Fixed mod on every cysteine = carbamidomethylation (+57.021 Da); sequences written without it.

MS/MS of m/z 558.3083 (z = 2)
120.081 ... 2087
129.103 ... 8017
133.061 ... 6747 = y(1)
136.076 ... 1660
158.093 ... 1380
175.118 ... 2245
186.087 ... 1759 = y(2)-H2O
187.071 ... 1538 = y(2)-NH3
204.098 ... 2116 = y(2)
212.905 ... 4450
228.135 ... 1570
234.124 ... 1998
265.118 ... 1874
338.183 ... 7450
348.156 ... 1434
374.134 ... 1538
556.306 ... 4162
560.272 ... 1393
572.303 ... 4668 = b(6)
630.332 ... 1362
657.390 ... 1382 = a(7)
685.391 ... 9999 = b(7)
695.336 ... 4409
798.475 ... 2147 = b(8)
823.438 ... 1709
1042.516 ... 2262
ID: KATEAAILNAN
Posterior probability: 0.99
Close rivals: none
Chemical formula: C47H82N14O17; Matched intensity: 37%; Bond coverage: 5 of 10; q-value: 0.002; Specificity: one end was not made by the enzyme

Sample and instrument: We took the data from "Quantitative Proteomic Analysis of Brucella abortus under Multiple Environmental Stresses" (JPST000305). The sample analysed here came from Brucella abortus. Sample conditions: strain: 104-M; material: cells. For digestion, trypsin was used. Instrument | Q Exactive.